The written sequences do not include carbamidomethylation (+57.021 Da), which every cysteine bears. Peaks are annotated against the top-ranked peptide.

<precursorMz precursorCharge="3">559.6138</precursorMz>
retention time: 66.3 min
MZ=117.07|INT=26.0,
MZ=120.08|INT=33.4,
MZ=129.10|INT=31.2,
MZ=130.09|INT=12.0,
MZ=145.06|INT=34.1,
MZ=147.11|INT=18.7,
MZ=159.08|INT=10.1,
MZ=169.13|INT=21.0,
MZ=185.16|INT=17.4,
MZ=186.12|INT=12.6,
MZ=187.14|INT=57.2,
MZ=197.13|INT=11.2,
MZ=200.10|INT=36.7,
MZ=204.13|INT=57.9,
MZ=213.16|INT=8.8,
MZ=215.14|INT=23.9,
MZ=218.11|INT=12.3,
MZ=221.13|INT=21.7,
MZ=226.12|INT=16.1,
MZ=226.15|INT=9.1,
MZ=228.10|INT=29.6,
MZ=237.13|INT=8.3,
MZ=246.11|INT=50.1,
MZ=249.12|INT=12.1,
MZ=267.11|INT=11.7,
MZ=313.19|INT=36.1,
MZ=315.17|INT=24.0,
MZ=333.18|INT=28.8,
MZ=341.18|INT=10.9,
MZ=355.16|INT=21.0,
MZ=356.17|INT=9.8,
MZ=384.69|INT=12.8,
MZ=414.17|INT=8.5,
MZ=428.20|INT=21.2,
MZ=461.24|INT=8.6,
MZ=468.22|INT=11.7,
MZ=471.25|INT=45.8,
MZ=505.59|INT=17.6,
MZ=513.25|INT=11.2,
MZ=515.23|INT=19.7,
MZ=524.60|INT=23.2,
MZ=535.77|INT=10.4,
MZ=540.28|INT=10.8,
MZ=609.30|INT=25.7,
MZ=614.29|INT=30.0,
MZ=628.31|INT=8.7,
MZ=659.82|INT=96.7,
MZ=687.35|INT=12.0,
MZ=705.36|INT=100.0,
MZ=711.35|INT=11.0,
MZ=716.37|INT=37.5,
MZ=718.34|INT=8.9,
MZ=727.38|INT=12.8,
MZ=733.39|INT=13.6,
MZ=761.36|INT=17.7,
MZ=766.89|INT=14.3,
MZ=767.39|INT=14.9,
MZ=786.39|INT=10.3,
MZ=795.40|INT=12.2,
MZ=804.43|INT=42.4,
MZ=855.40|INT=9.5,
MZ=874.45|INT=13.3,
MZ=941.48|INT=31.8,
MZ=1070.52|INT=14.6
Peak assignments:
- y_1+, 147.11
- y_2+, 204.13
- y_3+, 333.18
- y_4+, 461.24
- y_6+, 705.36
- y_7+, 804.43
- y_8+, 941.48
- y_8++, 471.25
- y_9+, 1070.52
- y_9++, 535.77
- y_10++, 609.30
- y_11++, 659.82
- y_12++, 716.37
- y_13++, 766.89
- y_14++, 795.40
- b_2+, 145.06
- b_3+, 246.11
- y_1-H2O+, 129.10
- y_1-NH3+, 130.09
- y_2-H2O+, 186.12
- y_3-H2O+, 315.17
- y_5-H2O+, 540.28
- y_6-H2O+, 687.35
- y_14-H2O++, 786.39
- b_3-H2O+, 228.10
- b_4-H2O+, 341.18
- b_7-H2O+, 718.34
- b_8-H2O+, 855.40
- b_8-H2O++, 428.20
- a_2+, 117.07
- a_3+, 218.11
- int GT, 159.08
- int TL-CO, 187.14
- int TL-H2O, 197.13
- int TL, 215.14
- int TF-CO, 221.13
- int PQ, 226.12
- int HV, 237.13
- int TF, 249.12
- int EH, 267.11
- int PQE, 355.16
- int FEHV, 513.25
- int TFEH, 515.23
- immonium F, 120.08
- y_13++ isotope, 767.39
ID: SGTLTFEHVFPQEGK, secure
Modifications: none
Molecular formula: C76H113N19O24
Monoisotopic mass: 1675.8206 Da
Order not fixed by the main ion series: F10-P11

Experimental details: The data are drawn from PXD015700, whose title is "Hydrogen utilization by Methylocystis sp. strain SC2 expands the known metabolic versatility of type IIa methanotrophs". Derived from Methylocystis hydrogenophila. Conditions of this sample: strain: SC2; material: cells. Digest: trypsin. The instrument was Q Exactive.